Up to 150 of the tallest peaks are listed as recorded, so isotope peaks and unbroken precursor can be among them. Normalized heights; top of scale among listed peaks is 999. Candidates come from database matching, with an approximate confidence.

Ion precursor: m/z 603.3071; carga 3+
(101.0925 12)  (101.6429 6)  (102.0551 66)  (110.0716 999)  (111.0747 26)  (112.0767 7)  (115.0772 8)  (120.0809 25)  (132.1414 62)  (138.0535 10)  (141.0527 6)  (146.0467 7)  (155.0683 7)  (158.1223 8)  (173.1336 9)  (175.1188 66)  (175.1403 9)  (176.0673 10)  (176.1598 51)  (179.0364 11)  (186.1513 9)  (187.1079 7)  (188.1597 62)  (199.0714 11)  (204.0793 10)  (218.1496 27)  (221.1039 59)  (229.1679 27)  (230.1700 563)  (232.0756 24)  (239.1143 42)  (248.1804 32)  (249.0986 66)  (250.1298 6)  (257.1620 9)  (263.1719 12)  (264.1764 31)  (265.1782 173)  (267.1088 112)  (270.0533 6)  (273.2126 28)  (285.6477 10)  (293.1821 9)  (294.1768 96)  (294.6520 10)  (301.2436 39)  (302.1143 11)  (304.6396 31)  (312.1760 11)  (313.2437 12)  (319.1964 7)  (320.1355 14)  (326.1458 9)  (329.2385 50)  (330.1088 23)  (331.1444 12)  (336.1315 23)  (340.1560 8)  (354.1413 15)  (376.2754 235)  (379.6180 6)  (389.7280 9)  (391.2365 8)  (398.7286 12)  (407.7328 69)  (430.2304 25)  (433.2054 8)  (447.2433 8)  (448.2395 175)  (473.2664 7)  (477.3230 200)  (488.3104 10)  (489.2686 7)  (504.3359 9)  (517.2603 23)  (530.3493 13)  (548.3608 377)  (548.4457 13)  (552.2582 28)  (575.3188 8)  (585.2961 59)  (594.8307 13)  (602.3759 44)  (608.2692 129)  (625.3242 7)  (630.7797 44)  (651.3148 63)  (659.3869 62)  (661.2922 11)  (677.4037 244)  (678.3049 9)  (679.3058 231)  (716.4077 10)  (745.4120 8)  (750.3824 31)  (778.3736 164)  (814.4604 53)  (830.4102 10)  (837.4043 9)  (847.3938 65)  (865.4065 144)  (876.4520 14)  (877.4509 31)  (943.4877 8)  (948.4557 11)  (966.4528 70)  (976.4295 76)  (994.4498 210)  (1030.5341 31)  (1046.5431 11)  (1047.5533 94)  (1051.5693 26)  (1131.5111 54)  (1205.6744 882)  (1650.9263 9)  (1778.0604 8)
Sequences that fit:
1. (tmt)-W(diox)C(cam)AVSEHEATK(tmt) - 90%
Elemental formula: C72[13C]8H124N18[15N]2O25S
Calculated monoisotopic mass: 1806.8976 Da
Intensity explained: 65%
Bonds covered: 10 of 10
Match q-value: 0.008
Organism: Homo sapiens
Precursor neutral mass: 1806.899 Da
Fragment annotation: 376.2754 y1; 477.3230 y2; 548.3608 y3; 677.4037 y4; 814.4604 y5; 407.7328 y5++; 1030.5341 y7; 448.2395 b1; 608.2692 b2; 679.3058 b3; 778.3736 b4; 865.4065 b5; 994.4498 b6; 1131.5111 b7; 630.7797 b8++; 530.3493 y3-H2O; 659.3869 y4-H2O; 398.7286 y5-H2O++; 661.2922 b3-H2O; 847.3938 b5-H2O; 976.4295 b6-H2O; 651.3148 a3; 750.3824 a4; 966.4528 a6; 187.1079 internal VS; 204.0793 internal C(cam)A-CO; 232.0756 internal C(cam)A; 239.1143 internal EH-CO; 249.0986 internal EH-H2O; 267.1088 internal EH; 331.1444 internal C(cam)AV; 336.1315 internal SEH-H2O; 354.1413 internal SEH; 102.0551 E immonium; 110.0716 H immonium; 230.1700 intact tag; 111.0747 H immonium 13C; 112.0767 H immonium 13C2

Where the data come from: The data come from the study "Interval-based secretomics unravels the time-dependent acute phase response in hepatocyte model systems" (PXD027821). Sampled organism(s): Homo sapiens. Experimental condition: material: secretome (cell culture supernatant). Protein cleavage by trypsin. Recorded on Q Exactive.